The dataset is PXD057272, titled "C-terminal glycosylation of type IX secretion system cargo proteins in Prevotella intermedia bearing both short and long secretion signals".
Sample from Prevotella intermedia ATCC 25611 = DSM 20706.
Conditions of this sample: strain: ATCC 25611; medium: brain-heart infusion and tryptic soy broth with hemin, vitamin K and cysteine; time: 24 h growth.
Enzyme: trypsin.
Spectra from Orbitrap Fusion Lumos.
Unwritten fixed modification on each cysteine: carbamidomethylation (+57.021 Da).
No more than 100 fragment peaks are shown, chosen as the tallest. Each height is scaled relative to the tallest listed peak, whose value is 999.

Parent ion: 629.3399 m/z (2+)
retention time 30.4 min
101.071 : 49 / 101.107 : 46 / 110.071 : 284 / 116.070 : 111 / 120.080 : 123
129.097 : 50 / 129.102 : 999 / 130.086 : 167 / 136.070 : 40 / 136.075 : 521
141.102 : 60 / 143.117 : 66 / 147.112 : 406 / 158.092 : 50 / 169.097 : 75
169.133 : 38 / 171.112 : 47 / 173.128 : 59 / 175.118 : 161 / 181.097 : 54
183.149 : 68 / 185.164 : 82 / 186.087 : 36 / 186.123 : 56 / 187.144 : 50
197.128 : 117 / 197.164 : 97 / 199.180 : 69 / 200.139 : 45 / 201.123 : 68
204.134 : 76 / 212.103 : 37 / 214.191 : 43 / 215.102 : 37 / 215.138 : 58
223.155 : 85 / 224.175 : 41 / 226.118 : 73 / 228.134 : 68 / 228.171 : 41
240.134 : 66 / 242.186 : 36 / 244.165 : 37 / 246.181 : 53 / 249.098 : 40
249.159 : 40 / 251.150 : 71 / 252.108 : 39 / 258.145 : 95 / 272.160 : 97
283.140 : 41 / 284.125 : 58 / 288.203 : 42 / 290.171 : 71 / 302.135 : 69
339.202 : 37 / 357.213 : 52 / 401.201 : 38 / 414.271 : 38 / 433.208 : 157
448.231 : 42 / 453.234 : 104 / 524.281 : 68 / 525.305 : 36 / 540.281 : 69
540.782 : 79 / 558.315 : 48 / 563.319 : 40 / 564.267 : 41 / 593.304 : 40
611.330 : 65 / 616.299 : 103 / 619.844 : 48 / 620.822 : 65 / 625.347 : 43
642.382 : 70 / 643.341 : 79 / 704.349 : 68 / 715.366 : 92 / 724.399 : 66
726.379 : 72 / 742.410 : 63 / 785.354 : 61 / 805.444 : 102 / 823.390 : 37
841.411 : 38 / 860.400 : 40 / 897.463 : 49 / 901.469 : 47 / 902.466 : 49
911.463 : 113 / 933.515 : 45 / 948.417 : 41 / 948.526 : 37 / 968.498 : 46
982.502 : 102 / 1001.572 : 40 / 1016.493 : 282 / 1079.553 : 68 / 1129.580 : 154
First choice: KLDSVVYYE[Methyl]K
Estimated confidence: 0.90
PTMs: methylation on E9 | Chemical formula: C59H92N12O18 | Calculated mass: 1256.6653 Da | Precursor error: -0.0 ppm | Explained intensity: 44% | Bonds covered: 8 of 9 | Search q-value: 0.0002 | Order not shown by the fragments: S4-V5
Fragment matches: 129.102 y1-H2O; 136.075 immonium Y; 147.112 y1; 1016.493 y8; 130.086 y1-NH3; 1129.580 y9; 453.234 y3; 616.299 y4; 805.444 b7; 272.160 b5^2; 715.366 y5; 290.171 y2; 642.382 b6; 302.135 internal DSV; 620.822 prec-NH3^2; 284.125 internal DSV-H2O; 357.213 b3; 902.466 y7+i; 901.469 y7; 101.107 a1; 214.191 a2; 224.175 b2-H2O; 401.201 internal DSVV; 339.202 b3-H2O; 525.305 b5-H2O; 242.186 b2